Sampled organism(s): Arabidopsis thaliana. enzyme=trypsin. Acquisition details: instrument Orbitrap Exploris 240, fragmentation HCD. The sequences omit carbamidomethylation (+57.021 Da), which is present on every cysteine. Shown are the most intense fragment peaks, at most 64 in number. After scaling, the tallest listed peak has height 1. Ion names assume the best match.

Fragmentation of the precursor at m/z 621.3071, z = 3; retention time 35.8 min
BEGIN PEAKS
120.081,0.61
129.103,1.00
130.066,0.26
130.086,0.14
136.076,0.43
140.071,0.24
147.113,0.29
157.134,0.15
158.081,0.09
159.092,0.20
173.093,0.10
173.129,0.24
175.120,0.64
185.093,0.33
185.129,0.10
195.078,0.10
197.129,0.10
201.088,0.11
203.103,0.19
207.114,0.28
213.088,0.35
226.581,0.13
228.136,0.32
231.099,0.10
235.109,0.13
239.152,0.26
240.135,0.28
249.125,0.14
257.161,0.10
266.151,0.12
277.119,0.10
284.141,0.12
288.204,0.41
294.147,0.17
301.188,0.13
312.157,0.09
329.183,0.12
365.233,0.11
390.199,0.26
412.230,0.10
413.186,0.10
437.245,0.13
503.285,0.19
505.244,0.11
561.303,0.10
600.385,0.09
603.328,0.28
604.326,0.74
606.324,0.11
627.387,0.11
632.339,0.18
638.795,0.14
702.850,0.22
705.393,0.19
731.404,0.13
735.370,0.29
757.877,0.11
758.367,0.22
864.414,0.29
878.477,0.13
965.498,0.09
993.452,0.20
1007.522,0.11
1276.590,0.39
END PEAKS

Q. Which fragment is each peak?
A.
147.113  y1 +K
390.199  y3 +NE
503.285  y4 +L
604.326  y5 +T
735.370  y6 +M
864.414  y7 +E
993.452  y8 +E
1276.590  y10 +PW
638.795  y10(2+)
702.850  y11(2+) +K
231.099  b2 +ET
129.103  y1-H2O
130.086  y1-NH3
130.066  y2-NH3(2+)
757.877  y12-H2O(2+)
758.367  y12-NH3(2+)
213.088  b2-H2O
312.157  b3-H2O
203.103  a2
329.183  internal-TVQ
413.186  internal-PWE
159.092  W immonium

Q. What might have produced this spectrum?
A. ETVQKPWEEMTLNEK - near certain

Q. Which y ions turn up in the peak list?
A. y1, y3, y4, y5, y6, y7, y8, y10 and y11.

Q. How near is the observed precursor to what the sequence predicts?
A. The calculated m/z is 621.3049, so the error is +3.6 ppm.

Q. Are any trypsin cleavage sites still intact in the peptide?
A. Zero missed sites.